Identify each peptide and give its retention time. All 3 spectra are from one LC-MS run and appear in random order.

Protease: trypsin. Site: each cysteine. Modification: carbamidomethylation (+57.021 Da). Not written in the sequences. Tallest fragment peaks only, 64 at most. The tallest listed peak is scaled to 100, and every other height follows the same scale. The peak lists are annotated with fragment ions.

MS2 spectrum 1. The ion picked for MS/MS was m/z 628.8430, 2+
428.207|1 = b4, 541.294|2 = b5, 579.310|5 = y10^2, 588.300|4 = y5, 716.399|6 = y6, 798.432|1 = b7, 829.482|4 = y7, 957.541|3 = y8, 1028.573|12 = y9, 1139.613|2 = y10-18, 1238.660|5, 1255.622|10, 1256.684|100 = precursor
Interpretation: VEAQLKENGIR
Probability: 0.99
Lower-ranked matches: none found
Eluted at 9.3 min

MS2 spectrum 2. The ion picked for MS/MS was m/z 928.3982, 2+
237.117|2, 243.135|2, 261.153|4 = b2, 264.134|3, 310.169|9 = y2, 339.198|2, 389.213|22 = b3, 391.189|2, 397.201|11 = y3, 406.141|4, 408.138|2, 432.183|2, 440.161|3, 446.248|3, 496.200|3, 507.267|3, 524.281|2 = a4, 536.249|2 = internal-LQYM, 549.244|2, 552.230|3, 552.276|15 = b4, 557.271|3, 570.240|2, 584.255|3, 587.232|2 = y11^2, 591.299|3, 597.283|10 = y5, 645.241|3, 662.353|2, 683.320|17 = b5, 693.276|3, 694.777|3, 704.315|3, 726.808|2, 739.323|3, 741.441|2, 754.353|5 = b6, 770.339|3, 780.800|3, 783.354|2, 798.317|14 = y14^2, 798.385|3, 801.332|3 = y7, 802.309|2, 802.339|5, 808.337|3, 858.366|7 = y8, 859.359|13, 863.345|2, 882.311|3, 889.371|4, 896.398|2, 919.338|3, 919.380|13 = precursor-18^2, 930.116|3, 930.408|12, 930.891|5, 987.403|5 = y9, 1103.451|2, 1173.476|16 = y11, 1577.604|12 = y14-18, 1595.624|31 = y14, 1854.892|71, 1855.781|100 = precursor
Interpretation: FLQYMADEGGM(+15.99)EASYK
Probability: 0.99
Lower-ranked matches: none found
Eluted at 40.7 min

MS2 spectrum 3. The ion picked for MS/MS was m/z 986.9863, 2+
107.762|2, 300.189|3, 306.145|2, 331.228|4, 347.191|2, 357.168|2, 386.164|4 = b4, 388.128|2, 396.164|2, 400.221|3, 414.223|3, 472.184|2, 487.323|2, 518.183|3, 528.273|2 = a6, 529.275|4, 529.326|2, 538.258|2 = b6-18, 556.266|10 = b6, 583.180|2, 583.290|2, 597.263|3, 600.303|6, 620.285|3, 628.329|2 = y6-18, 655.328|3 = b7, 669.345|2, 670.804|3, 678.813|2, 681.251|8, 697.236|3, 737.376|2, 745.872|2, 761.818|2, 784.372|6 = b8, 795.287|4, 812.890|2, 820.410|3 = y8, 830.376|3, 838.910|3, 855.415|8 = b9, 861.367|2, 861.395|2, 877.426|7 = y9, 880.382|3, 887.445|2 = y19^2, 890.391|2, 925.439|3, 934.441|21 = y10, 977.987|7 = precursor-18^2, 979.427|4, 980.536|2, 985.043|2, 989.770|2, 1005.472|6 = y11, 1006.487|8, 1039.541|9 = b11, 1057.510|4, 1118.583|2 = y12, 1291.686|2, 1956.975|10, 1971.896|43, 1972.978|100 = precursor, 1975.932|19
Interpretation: AQADAVVEALAGGSSLEDAAK
Probability: 0.98
Lower-ranked matches: none found
Eluted at 63.3 min